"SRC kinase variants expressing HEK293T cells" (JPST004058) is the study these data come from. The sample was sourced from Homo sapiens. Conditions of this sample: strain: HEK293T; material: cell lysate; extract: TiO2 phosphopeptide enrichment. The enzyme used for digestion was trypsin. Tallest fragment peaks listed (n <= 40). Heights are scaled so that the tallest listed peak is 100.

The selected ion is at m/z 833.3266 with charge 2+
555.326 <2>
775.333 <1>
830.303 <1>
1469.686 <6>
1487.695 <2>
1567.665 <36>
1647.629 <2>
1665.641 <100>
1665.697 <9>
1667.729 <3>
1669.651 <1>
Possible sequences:
- RLLGDS[Phospho]DS[Phospho]EEEQK, probability 60%
Measured neutral mass: 1664.639 Da
Assigned peaks:
  555.326 b5+
  1665.641 precursor+